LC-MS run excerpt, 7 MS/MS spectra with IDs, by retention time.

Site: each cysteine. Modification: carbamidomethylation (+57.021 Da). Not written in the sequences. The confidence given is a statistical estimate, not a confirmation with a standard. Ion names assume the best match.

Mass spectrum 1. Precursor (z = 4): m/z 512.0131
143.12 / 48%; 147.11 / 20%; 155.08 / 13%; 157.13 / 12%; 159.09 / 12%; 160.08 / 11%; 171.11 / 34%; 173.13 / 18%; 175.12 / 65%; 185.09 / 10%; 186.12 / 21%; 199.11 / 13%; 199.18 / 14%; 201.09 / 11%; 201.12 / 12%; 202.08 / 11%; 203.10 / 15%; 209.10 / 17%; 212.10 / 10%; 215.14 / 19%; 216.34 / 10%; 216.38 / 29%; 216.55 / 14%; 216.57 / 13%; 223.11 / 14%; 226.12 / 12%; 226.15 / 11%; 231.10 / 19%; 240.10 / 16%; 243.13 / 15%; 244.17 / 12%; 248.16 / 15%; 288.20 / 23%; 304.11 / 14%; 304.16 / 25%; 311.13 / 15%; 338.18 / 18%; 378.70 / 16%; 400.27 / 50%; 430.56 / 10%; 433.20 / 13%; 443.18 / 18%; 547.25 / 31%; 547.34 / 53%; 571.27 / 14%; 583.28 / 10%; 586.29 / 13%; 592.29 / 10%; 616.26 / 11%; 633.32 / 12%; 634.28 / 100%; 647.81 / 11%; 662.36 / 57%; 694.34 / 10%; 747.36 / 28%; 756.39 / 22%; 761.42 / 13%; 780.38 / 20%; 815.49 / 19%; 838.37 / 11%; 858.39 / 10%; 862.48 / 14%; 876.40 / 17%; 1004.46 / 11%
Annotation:
ion	m/z
y1+	175.12
b2+	186.12
b7++	378.70
y3+	400.27
y11+++	430.56
internal PTED	443.18
y4+	547.34
b11-H2O++	583.28
b11++	592.29
y5+	662.36
b7+	756.39
y6+	761.42
y7+	862.48
Suggested sequence: GKKPTEDPTNDTVDFPKR [good, 90%]
Elemental formula: C88H141N25O31
Protein: Catenin delta 1 (CTNND1, A0ABI0NUK1)
Protein positions: 626-643
Taxon: Bos taurus
Measured neutral mass: 2044.023 Da

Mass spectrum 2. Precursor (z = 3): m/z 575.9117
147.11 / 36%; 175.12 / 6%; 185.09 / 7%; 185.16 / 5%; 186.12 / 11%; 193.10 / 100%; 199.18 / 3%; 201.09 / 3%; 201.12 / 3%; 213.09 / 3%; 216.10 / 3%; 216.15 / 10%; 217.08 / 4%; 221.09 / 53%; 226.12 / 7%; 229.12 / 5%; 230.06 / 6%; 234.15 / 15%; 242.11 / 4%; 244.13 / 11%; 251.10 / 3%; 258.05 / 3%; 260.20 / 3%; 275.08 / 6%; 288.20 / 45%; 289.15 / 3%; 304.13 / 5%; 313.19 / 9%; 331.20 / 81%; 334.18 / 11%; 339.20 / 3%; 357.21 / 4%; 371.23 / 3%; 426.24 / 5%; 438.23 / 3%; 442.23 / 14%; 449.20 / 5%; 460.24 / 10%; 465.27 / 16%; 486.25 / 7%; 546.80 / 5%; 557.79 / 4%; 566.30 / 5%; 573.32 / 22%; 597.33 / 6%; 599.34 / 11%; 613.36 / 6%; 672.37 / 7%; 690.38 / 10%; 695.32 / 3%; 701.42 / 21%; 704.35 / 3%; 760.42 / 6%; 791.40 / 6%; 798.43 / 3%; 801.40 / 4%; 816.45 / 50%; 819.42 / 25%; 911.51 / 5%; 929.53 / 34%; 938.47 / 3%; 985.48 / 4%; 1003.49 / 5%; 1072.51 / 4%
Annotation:
ion	m/z
y1+	147.11
b2-NH3+	258.05
y2+	260.20
b2+	275.08
y5+	597.33
y8+	985.48
y9+	1072.51
Suggested sequence: CNTDYSDCIHEAIK [good, 90%]
Elemental formula: C70H108N20O27S2
Protein: Thyrotropin subunit beta (TSHB, P01223)
Protein positions: 108-121
Taxon: Bos taurus
Measured neutral mass: 1724.713 Da

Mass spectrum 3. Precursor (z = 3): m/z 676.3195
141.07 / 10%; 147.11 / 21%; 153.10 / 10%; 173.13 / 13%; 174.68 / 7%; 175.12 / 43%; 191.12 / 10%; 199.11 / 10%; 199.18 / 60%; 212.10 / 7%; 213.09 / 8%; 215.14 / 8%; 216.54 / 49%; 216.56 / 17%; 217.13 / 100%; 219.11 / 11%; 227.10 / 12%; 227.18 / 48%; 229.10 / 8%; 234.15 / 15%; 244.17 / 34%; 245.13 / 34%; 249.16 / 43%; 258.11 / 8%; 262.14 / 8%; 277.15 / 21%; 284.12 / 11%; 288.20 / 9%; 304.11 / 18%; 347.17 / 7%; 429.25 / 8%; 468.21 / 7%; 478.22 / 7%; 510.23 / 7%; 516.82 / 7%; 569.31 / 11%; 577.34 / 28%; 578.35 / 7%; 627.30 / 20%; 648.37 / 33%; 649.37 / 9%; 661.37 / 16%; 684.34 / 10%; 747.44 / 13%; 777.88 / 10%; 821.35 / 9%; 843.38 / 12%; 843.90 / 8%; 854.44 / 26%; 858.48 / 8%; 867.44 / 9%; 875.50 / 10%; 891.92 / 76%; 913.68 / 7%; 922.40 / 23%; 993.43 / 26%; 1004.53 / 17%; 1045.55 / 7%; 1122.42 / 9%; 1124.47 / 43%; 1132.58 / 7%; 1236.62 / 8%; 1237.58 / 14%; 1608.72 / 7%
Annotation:
ion	m/z
y1+	175.12
a2+	217.13
b2+	245.13
y15+++	627.30
y5+	661.37
y12++	777.88
y13++	843.38
y14++	891.92
Suggested sequence: FPPMYEENSRDNPFKR [good, 90%]
Elemental formula: C90H131N25O27S
Protein: Secretogranin-2 (SCG2, P20616)
Protein positions: 165-180
Taxon: Bos taurus
Measured neutral mass: 2025.937 Da

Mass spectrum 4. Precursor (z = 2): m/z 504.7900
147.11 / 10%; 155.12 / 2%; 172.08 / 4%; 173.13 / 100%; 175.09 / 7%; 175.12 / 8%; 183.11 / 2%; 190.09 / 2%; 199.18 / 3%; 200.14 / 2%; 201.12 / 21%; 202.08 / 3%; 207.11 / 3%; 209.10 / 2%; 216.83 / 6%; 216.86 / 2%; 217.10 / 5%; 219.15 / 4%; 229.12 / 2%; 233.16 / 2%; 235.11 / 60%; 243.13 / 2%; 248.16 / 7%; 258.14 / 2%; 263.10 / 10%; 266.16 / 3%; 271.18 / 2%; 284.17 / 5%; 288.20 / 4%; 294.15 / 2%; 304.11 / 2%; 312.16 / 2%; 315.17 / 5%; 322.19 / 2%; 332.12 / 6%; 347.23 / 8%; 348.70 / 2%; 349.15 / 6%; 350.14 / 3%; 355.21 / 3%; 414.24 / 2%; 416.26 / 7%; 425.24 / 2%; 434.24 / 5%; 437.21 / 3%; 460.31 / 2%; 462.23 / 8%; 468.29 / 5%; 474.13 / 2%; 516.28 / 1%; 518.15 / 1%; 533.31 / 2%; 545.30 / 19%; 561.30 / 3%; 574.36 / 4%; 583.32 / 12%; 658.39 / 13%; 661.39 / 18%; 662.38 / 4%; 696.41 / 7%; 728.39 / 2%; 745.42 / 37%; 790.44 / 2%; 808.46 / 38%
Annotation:
ion	m/z
y1+	147.11
a2+	173.13
b2-H2O+	183.11
b2+	201.12
internal SN	202.08
internal FS-CO	207.11
internal FS-H2O	217.10
internal FS	235.11
y2+	248.16
internal SNI	315.17
y6-H2O++	322.19
y3+	347.23
internal FSN	349.15
internal SNIV	414.24
y4+	460.31
internal LFSN	462.23
y5+	574.36
y6+	661.39
y7-H2O+	790.44
y7+	808.46
Suggested sequence: SLFSNIVTK [firm, 99%]
Elemental formula: C46H77N11O14
Protein: Bifunctional purine biosynthesis protein ATIC (ATIC, Q0VCK0)
Protein positions: 398-406
Taxon: Bos taurus
Measured neutral mass: 1007.565 Da
Likely also present: DFSLEQLR, 2+, precursor 504.26. Ions: y1+ 175.12, b2+ 263.10, y2+ 288.20, b3+ 350.14, y3+ 416.26, y4+ 545.30, y5+ 658.39, y6+ 745.42

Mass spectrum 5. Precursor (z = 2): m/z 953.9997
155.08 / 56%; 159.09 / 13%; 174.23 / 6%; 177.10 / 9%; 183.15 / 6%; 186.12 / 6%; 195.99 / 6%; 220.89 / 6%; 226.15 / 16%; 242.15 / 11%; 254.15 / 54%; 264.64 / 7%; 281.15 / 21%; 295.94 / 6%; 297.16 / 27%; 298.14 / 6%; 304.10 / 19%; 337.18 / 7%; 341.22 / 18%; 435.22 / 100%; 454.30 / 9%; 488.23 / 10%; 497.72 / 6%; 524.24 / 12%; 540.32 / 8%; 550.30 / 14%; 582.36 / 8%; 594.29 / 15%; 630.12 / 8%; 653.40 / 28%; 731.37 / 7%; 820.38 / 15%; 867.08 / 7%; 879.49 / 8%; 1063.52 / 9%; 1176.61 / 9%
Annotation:
ion	m/z
internal LAG	242.15
internal PGV	254.15
y2+	281.15
internal PAQ	297.16
internal APE	298.14
b3+	341.22
y4+	435.22
b4+	454.30
internal PAQPGV	550.30
b6+	582.36
internal PAEPAQ	594.29
b7+	653.40
y7+	731.37
b9+	879.49
b12+	1176.61
Suggested sequence: LVQLAGAPEPAEPAQPGVY [good, 90%]
Elemental formula: C87H135N21O27
Protein: Vasopressin-neurophysin 2-copeptin (AVP, P01180)
Protein positions: 148-166
Taxon: Bos taurus
Measured neutral mass: 1905.985 Da

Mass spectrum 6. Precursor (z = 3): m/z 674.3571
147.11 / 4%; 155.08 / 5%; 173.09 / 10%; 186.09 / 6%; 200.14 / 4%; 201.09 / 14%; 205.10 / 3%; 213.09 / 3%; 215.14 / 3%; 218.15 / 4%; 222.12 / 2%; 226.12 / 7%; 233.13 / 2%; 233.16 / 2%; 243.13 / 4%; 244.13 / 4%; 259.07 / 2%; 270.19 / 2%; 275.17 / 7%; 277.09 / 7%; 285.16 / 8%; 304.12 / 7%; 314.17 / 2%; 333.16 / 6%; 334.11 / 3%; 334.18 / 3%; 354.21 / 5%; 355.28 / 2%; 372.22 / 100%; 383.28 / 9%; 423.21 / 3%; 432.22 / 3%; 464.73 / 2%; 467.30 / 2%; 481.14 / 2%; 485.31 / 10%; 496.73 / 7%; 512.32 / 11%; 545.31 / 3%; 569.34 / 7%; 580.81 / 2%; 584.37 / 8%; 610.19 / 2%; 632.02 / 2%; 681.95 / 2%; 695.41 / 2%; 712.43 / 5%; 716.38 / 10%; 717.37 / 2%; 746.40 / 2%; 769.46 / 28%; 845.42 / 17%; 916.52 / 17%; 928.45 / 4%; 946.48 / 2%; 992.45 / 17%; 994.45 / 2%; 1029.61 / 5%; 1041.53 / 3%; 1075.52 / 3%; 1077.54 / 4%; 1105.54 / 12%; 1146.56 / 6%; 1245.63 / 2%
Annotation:
ion	m/z
y1+	147.11
internal PG	155.08
internal GQ	186.09
y2-H2O+	200.14
internal FG	205.10
internal LE-CO	215.14
y2+	218.15
internal PGA	226.12
internal LE	243.13
internal M(ox)E-H2O	259.07
b2+	270.19
y3+	275.17
internal M(ox)E	277.09
internal GQV	285.16
internal FGQ	333.16
internal EGM(ox)	334.11
y4-H2O+	354.21
a3+	355.28
y4+	372.22
b3+	383.28
b7++	423.21
internal FGQV	432.22
internal GM(ox)EM(ox)	481.14
y5+	485.31
b8++	496.73
b4+	512.32
b5+	569.34
y6+	584.37
y7-NH3+	695.41
y7+	712.43
b6+	716.38
y8+	769.46
b7+	845.42
y9+	916.52
b8-CH4SO+	928.45
b8+	992.45
y10+	1029.61
a9+	1077.54
b9+	1105.54
Suggested sequence: RLLEGM(ox)EM(ox)IFGQVIPGAK [firm, 99%]
Elemental formula: C89H149N23O26S2
Measured neutral mass: 2020.049 Da
Likely also present: AELEYGLVAEAEAEAAEKK, 3+, precursor 674.34. Ions: b2+ 201.09, b3+ 314.17, y7+ 746.40, b9+ 946.48, b11+ 1146.56, y12+ 1245.63

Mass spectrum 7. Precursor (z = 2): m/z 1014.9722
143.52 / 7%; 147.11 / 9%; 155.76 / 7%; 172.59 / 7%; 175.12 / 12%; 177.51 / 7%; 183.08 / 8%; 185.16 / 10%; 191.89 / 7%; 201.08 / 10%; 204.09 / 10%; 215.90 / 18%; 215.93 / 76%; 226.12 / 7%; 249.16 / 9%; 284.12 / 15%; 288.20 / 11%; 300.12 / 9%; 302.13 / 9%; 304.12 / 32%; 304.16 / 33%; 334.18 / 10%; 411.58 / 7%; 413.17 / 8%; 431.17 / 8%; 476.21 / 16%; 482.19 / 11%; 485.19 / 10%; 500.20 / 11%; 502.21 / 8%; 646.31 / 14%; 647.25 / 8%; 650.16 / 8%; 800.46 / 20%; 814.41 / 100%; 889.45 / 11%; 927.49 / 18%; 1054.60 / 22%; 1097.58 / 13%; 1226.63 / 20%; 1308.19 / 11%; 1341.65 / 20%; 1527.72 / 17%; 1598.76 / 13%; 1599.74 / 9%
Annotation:
ion	m/z
y1+	175.12
y2+	304.16
b5-H2O+	413.17
b5+	431.17
y4+	476.21
b6-NH3+	485.19
b6+	502.21
y6+	646.31
y8+	814.41
y9+	927.49
y11+	1097.58
y12+	1226.63
y13+	1341.65
y14+	1527.72
y15+	1598.76
Suggested sequence: GGMGQAWDEGLLPAGLGDER [firm, 99%]
Elemental formula: C86H133N25O30S
Protein: Chromogranin-A (CHGA, A0A140T879)
Protein positions: 62-81
Taxon: Bos taurus
Measured neutral mass: 2027.930 Da

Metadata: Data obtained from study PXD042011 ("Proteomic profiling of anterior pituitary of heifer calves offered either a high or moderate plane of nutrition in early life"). Taxon: Bos taurus. Sample conditions: material: anterior pituitary; time: 21 weeks of age. The proteins underwent trypsin digestion. For these measurements the instrument was Q Exactive HF and fragmentation was done by HCD.